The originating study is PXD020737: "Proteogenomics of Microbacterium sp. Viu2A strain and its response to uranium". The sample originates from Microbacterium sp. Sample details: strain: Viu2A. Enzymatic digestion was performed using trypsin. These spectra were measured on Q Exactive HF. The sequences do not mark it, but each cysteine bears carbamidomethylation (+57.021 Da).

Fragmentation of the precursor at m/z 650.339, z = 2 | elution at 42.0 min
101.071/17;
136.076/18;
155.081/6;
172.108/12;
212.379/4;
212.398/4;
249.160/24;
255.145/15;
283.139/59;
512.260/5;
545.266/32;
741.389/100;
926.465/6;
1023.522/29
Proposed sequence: YLPGQPVPEGSR
Certainty: 90%
PTMs: none
Elemental formula: C58H90N16O18
Theoretical neutral mass: 1298.6619 Da
Intensity explained: 89%
Bond coverage: 4 of 11
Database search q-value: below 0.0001
Residues whose order the peaks leave open: Y1-L2, G4-Q5, P6-V7, P8-R12
Interpreted peaks:
| m/z | ion |
|---|---|
| 101.071 | immonium Q |
| 136.076 | immonium Y |
| 155.081 | internal-PG |
| 249.160 | a2 |
| 283.139 | internal-PGQ |
| 512.260 | y10++ |
| 545.266 | y5 |
| 741.389 | y7 |
| 926.465 | y9 |
| 1023.522 | y10 |